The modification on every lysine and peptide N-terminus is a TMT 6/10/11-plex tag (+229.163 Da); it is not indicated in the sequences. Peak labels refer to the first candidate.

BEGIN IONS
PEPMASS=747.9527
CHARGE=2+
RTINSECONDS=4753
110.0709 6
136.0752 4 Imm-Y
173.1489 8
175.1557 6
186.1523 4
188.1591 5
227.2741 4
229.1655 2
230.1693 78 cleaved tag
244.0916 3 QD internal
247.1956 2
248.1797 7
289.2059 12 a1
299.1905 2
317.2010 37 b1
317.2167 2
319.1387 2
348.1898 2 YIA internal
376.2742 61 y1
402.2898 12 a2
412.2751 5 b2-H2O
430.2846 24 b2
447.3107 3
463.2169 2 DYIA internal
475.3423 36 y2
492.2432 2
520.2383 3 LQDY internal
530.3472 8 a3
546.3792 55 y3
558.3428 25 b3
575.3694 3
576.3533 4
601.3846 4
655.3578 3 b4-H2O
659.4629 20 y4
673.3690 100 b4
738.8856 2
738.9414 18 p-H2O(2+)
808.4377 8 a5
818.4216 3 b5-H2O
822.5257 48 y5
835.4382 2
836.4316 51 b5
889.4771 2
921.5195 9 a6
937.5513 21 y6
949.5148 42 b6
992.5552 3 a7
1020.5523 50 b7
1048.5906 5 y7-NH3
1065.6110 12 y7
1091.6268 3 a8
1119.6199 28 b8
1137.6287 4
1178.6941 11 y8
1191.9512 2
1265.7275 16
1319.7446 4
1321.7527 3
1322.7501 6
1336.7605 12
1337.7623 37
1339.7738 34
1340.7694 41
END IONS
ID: SLQDYIAVK (near certain)
Modified residues: only the fixed ones | Molecular formula: C63[13C]8H117N13[15N]2O19 | Mass error: +3.3 ppm | Share of listed intensity explained: 78% | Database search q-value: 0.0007 | From protein: Small ribosomal subunit protein uS7 (RPS5, P46782) | Residues: 34-42 | Species: Homo sapiens | Measured neutral mass: 1493.891 Da

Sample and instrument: The sample comes from Homo sapiens. Peptides were produced with trypsin as the protease. The measurements used Orbitrap Exploris 480 as the mass spectrometer and HCD for fragmentation.